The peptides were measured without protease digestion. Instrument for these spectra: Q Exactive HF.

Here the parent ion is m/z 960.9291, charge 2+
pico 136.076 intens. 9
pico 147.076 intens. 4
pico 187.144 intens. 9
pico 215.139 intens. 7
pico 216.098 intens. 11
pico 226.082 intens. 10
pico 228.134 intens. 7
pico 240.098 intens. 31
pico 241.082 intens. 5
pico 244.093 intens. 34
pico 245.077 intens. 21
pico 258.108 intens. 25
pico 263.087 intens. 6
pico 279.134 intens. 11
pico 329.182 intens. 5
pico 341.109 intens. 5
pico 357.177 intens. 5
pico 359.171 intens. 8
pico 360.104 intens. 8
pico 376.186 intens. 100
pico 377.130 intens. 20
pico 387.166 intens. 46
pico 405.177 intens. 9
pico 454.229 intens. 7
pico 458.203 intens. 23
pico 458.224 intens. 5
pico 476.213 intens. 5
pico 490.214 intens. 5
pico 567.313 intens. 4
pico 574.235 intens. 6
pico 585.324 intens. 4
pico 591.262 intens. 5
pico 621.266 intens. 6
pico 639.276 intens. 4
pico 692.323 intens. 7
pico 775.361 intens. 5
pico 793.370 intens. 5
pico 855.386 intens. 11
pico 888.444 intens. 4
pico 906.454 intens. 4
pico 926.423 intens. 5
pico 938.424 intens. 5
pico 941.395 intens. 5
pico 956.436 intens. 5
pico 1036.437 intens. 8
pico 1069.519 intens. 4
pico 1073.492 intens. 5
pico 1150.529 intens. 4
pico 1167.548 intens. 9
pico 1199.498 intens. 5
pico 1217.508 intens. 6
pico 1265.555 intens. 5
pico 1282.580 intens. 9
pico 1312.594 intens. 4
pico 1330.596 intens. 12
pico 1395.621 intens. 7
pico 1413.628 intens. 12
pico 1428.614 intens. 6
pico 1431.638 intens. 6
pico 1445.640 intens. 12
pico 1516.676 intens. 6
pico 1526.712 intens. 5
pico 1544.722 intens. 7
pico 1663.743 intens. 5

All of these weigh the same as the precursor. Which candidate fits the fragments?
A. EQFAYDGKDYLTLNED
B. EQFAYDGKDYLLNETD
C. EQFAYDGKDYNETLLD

Answer: A

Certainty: near certain
Labelled peaks: Y immonium at 136.076, int LT-CO at 187.144, int LT at 215.139, int NE-CO at 216.098, int NE-H2O at 226.082, int LN at 228.134, b2-H2O at 240.098, b2-NH3 at 241.082, int NE at 244.093, y2-H2O at 245.077, b2 at 258.108, y2 at 263.087, int TLN at 329.182, int LNE at 357.177, y3-NH3 at 360.104, y3 at 377.130, b3-H2O at 387.166, b3 at 405.177, b4-H2O at 458.203, int TLNE at 458.224, b4 at 476.213, y4 at 490.214, y5-NH3 at 574.235, y5 at 591.262, b5-H2O at 621.266, b5 at 639.276, b9-H2O at 1036.437, y10-NH3 at 1150.529, y10 at 1167.548, b10-H2O at 1199.498, b10 at 1217.508, y11-NH3 at 1265.555, y11 at 1282.580, b11-H2O at 1312.594, b11 at 1330.596, b12-H2O at 1413.628, y12-NH3 at 1428.614, b12 at 1431.638, y12 at 1445.640, y13 at 1516.676, b13-H2O at 1526.712, b13 at 1544.722, y14 at 1663.743